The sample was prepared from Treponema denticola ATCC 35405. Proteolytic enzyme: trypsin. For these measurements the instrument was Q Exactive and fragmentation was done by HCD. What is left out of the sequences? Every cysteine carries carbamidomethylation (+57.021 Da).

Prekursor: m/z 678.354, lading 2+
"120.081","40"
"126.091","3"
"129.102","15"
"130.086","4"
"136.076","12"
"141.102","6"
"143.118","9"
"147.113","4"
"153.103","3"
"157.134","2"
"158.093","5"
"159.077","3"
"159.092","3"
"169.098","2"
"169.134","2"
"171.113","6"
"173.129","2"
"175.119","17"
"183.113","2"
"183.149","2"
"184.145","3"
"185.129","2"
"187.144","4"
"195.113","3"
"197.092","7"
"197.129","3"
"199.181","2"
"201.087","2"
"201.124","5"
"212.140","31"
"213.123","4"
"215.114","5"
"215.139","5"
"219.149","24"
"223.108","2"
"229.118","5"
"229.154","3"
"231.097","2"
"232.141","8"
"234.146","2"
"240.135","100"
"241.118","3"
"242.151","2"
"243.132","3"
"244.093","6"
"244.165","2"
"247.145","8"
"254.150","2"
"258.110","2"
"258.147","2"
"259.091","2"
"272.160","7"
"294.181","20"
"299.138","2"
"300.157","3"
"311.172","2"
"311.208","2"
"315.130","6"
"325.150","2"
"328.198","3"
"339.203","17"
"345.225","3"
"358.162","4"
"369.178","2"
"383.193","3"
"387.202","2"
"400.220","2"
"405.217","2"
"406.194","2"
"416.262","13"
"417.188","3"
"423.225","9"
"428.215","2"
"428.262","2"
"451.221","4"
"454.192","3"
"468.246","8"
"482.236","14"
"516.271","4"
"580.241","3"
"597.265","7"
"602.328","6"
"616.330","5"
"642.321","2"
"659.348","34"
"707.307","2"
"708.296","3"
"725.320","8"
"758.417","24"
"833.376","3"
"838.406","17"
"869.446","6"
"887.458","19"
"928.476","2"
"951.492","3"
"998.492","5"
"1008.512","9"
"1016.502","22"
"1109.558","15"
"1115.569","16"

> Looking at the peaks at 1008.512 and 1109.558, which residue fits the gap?
The observed gap, 101.046, agrees with the residue mass of threonine (T), 101.048.

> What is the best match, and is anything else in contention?
FVTGILQDSYGR (near certain)

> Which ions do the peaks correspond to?
| m/z | ion |
|---|---|
| 120.081 | imm(F) |
| 136.076 | imm(Y) |
| 158.093 | y_1-NH3 |
| 175.119 | y_1 |
| 215.114 | y_2-NH3 |
| 219.149 | a_2 |
| 232.141 | y_2 |
| 240.135 | internal VTG-H2O |
| 247.145 | b_2 |
| 254.150 | internal TGI-H2O |
| 258.147 | internal VTG |
| 272.160 | internal TGI |
| 387.202 | b_4-H2O |
| 405.217 | b_4 |
| 482.236 | y_4 |
| 580.241 | y_5-NH3 |
| 597.265 | y_5 |
| 707.307 | y_6-H2O |
| 708.296 | y_6-NH3 |
| 725.320 | y_6 |
| 838.406 | y_7 |
| 951.492 | y_8 |
| 1008.512 | y_9 |
| 1109.558 | y_10 |

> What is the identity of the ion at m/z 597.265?
The ion at m/z 597.265 is y_5, corresponding to the last 5 residues (DSYGR), charge 1+.